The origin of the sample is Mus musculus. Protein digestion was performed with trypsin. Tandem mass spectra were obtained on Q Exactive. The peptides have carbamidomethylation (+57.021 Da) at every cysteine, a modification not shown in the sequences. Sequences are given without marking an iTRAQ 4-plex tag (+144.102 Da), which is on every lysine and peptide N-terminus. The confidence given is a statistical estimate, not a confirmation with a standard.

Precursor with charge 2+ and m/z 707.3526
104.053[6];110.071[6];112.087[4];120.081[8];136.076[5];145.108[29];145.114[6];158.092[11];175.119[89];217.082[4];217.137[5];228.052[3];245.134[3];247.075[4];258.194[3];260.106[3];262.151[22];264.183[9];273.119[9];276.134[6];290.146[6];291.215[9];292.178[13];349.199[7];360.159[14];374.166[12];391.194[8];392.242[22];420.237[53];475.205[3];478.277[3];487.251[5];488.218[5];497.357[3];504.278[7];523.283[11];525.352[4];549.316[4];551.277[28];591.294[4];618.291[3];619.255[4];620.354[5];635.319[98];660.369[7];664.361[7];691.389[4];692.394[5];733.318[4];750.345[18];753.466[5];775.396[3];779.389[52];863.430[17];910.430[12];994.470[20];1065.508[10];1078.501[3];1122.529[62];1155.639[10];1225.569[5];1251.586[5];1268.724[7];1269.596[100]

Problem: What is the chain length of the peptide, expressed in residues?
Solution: 11 residues in total.

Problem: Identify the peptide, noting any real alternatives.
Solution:
#1 FGAMLDMLTDR	almost certain, 99%

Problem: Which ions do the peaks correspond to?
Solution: 104.053 [imm M]; 112.087 [imm R-17]; 120.081 [imm F]; 145.108 [cleaved tag]; 158.092 [y1-17]; 175.119 [y1]; 217.082 [int(TD)]; 217.137 [int(ML-28)]; 245.134 [int(ML)]; 247.075 [int(DM)]; 260.106 [int(GAM)]; 264.183 [a1]; 273.119 [y2-17]; 290.146 [y2]; 292.178 [b1]; 349.199 [b2]; 360.159 [int(MLD)]; 374.166 [y3-17]; 391.194 [y3]; 392.242 [a3]; 420.237 [b3]; 487.251 [y4-17]; 504.278 [y4]; 523.283 [a4]; 551.277 [b4]; 618.291 [y5-17]; 635.319 [y5]; 664.361 [b5]; 733.318 [y6-17]; 750.345 [y6]; 779.389 [b6]; 863.430 [y7]; 910.430 [b7]; 994.470 [y8]; 1065.508 [y9]; 1122.529 [y10]

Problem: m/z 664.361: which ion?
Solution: m/z 664.361 corresponds to b5, i.e. the first 5 residues (FGAML), charge 1+.